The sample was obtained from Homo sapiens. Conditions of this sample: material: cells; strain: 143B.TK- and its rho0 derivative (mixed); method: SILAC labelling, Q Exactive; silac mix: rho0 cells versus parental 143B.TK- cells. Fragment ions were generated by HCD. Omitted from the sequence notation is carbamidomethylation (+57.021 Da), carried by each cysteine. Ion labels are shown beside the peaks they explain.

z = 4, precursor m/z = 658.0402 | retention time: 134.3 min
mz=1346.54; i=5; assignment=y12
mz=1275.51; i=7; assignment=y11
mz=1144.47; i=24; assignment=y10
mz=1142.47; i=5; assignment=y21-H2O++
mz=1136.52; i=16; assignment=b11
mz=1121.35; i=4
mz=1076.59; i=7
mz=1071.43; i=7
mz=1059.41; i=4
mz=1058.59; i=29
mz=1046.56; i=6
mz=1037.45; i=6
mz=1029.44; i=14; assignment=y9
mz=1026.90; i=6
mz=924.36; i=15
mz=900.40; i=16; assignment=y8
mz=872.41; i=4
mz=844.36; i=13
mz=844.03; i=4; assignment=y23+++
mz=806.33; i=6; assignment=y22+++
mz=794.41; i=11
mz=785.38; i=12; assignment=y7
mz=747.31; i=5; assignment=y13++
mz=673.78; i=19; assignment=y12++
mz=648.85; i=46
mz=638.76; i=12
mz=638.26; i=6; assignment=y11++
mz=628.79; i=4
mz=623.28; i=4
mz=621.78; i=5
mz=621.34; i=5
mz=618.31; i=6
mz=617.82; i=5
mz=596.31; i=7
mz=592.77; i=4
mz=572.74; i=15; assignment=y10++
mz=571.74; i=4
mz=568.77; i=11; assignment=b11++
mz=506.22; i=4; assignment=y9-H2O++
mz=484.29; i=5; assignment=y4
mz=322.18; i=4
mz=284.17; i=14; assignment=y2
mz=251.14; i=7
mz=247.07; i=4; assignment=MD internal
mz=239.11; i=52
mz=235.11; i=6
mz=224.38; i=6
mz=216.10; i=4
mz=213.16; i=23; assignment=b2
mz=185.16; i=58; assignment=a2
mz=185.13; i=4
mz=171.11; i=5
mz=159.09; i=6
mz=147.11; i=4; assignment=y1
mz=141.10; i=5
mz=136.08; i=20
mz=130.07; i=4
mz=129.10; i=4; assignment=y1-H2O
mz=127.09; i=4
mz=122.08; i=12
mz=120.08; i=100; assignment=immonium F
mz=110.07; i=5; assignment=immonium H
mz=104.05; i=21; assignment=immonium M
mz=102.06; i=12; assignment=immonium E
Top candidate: VLDLHEAGGEDFAMDEDGDESIHK, 0.99
Modifications: none
Calculated mass: 2628.1286 Da
Error: +1.2 ppm
Backbone bonds with an ion: 12 of 23
Protein's organism: Homo sapiens